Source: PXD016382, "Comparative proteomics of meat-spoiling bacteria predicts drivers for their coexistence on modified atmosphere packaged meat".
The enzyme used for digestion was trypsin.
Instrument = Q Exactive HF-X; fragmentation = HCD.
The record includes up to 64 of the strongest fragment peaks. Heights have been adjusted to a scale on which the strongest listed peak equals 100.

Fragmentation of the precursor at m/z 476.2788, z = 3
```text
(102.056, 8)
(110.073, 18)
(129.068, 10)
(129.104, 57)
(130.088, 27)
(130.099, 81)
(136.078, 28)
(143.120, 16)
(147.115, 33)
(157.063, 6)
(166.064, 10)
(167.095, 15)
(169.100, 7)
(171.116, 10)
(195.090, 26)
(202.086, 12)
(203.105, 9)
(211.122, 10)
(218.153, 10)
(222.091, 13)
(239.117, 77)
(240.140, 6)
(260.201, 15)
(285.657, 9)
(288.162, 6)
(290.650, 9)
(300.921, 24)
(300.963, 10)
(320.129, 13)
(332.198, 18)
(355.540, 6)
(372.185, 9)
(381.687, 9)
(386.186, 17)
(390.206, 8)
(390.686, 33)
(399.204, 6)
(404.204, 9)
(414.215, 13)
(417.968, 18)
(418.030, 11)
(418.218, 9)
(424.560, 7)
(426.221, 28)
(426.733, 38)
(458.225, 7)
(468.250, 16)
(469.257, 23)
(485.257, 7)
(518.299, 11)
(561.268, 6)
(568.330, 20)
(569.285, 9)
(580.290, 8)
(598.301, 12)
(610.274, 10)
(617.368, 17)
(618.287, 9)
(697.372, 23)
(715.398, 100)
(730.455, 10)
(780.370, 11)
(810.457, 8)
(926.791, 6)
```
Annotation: y1 (147.115); y3 (390.206); y4 (518.299); y5 (617.368); y6 (730.455); b3 (414.215); b5 (598.301); b6 (697.372); b7 (810.457); y1-H2O (129.104); y1-NH3 (130.088); b5-H2O (580.290); b5-H2O++ (290.650); immonium E (102.056)
Peptide: REQPSVIVKNEK [confident]
Modifications: none
Molecular formula: C61H107N19O20
Calculated monoisotopic mass: 1425.7940 Da
Error: +14.4 ppm
Backbone bonds with an ion: 7 of 11
Protein match: Ribosomal RNA small subunit methyltransferase A (rsmA, A0AAW9JXE1)
Location: 213-224
Measured neutral mass: 1425.815 Da
Stretches of unproven order: R1-Q3, P4-S5, N10-E11